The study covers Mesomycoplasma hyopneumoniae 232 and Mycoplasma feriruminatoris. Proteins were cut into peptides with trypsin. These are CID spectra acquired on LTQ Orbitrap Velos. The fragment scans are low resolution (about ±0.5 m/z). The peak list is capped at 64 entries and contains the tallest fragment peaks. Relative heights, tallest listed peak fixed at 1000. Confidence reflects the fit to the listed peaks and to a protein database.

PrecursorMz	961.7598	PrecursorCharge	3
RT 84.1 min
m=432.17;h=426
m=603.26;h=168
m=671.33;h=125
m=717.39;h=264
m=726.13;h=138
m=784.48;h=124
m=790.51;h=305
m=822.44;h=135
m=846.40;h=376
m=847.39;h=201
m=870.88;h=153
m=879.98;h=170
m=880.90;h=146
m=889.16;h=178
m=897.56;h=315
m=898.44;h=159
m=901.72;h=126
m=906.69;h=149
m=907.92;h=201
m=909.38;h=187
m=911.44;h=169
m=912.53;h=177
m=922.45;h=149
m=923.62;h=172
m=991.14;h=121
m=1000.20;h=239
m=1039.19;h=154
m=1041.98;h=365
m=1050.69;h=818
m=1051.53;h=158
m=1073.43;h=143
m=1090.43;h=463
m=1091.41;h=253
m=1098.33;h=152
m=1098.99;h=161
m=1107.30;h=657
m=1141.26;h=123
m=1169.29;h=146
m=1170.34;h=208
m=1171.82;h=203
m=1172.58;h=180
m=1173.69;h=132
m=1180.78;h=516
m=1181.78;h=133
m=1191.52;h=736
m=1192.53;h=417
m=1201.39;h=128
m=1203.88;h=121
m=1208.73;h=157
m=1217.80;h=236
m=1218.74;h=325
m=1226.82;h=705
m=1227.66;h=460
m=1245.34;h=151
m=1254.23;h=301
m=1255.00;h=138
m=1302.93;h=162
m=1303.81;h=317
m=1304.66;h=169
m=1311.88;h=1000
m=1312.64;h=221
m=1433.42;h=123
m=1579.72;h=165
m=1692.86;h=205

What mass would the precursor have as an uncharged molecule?
In daltons, 2882.258, from (m/z − 1.00728) × 3.

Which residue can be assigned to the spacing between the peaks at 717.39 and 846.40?
Between the peaks lies a gap of 129.01, matching glutamate (E), for which the residue mass is 129.04.

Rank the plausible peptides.
#1 NFDFFITADHGNAELTEDENGNPSTK (prob. 0.99)

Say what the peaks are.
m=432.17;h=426 [y4]
m=603.26;h=168 [y6]
m=671.33;h=125 [b5]
m=717.39;h=264 [y7]
m=726.13;h=138 [b13++]
m=784.48;h=124 [b6]
m=790.51;h=305 [b14++]
m=822.44;h=135 [?]
m=846.40;h=376 [y8]
m=847.39;h=201 [y8 isotope]
m=870.88;h=153 [?]
m=879.98;h=170 [?]
m=880.90;h=146 [?]
m=889.16;h=178 [?]
m=897.56;h=315 [b16++]
m=898.44;h=159 [?]
m=901.72;h=126 [?]
m=906.69;h=149 [?]
m=907.92;h=201 [?]
m=909.38;h=187 [?]
m=911.44;h=169 [?]
m=912.53;h=177 [?]
m=922.45;h=149 [?]
m=923.62;h=172 [?]
m=991.14;h=121 [y19-H2O++]
m=1000.20;h=239 [y19++]
m=1039.19;h=154 [?]
m=1041.98;h=365 [?]
m=1050.69;h=818 [y20++]
m=1051.53;h=158 [?]
m=1073.43;h=143 [y10-NH3]
m=1090.43;h=463 [y10]
m=1091.41;h=253 [y10 isotope]
m=1098.33;h=152 [?]
m=1098.99;h=161 [?]
m=1107.30;h=657 [y21++]
m=1141.26;h=123 [b20++]
m=1169.29;h=146 [?]
m=1170.34;h=208 [?]
m=1171.82;h=203 [?]
m=1172.58;h=180 [?]
m=1173.69;h=132 [?]
m=1180.78;h=516 [y22++]
m=1181.78;h=133 [?]
m=1191.52;h=736 [y11]
m=1192.53;h=417 [y11 isotope]
m=1201.39;h=128 [?]
m=1203.88;h=121 [?]
m=1208.73;h=157 [?]
m=1217.80;h=236 [?]
m=1218.74;h=325 [?]
m=1226.82;h=705 [b22++]
m=1227.66;h=460 [?]
m=1245.34;h=151 [?]
m=1254.23;h=301 [y23++]
m=1255.00;h=138 [?]
m=1302.93;h=162 [?]
m=1303.81;h=317 [?]
m=1304.66;h=169 [?]
m=1311.88;h=1000 [y24++]
m=1312.64;h=221 [?]
m=1433.42;h=123 [?]
m=1579.72;h=165 [b14]
m=1692.86;h=205 [b15]

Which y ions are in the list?
y4, y6, y7, y8, y10, y11, y19, y20, y21, y22, y23 and y24.

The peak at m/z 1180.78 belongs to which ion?
m/z 1180.78 is identified as y22++, representing the last 22 residues (FITADHGNAELTEDENGNPSTK), charge 2+.

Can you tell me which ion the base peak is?
At m/z 1311.88: y24++, corresponding to the last 24 residues (DFFITADHGNAELTEDENGNPSTK), charge 2+.